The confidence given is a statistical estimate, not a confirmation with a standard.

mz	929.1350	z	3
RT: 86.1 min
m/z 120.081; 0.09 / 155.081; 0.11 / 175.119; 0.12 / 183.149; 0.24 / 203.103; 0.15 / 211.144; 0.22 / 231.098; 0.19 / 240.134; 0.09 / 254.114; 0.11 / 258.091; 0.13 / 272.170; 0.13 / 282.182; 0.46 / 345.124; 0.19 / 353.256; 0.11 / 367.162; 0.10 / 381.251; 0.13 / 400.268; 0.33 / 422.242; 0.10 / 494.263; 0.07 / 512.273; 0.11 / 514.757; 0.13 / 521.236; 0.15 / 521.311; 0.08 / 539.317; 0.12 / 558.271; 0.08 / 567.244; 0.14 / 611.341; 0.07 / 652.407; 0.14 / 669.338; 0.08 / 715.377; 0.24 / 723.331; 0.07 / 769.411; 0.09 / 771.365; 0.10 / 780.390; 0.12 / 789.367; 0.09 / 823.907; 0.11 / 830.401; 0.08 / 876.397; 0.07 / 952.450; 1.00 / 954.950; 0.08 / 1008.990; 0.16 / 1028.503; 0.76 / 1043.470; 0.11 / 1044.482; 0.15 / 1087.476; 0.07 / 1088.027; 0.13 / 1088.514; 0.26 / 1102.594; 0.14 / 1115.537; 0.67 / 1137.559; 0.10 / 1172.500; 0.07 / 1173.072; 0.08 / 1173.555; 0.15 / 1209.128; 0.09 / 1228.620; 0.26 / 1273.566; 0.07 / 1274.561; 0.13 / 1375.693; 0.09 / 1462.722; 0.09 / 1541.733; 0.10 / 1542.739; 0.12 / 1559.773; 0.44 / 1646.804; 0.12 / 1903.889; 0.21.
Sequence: TEPLAVSALPC(+57.02)SPSFLSPTDAEDKPR [90%]
Calculated mass: 2784.3640 Da | Precursor error: +6.9 ppm | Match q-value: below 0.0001 | From protein: CDP-alcohol phosphatidyltransferase superfamily protein (TGME49_254540, S8F778) | Protein's organism: Toxoplasma gondii | Observed mass: 2784.383 Da | Order not fixed by the main ion series: T1-E2, P3-L4, S7-A8, P10-C11, P18-T19, A21-D23
Peak assignments: 120.081 is immonium F, 175.119 is y1, 183.149 is int. PL-28, 203.103 is a2, 211.144 is int. PL, 231.098 is b2, 258.091 is int. PC(+57.02), 272.170 is y2, 282.182 is int. PLA, 345.124 is int. PC(+57.02)S, 381.251 is int. PLAV, 400.268 is y3, 494.263 is b5-18, 512.273 is b5, 514.757 is y9^2+, 539.317 is int. PLAVSA, 558.271 is y10^2+, 611.341 is b6, 715.377 is y6, 769.411 is b8, 780.390 is y14^2+, 823.907 is y15^2+, 830.401 is y7, 952.450 is y17^2+, 1008.990 is y18^2+, 1028.503 is y9, 1088.027 is y20^2+, 1115.537 is y10, 1137.559 is y21^2+, 1173.072 is y22^2+, 1228.620 is y11, 1375.693 is y12, 1462.722 is y13, 1542.739 is y14-17, 1559.773 is y14, 1646.804 is y15, 1903.889 is y17

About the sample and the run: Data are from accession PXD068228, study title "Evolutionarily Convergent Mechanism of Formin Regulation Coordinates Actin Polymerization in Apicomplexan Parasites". The sample was obtained from Toxoplasma gondii ME49. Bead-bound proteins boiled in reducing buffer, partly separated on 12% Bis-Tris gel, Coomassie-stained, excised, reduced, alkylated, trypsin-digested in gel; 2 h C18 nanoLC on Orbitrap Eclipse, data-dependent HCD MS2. Experimental condition: strain: ME49; extract: in-gel tryptic digest. The enzyme used for digestion was trypsin. Run on Orbitrap Eclipse.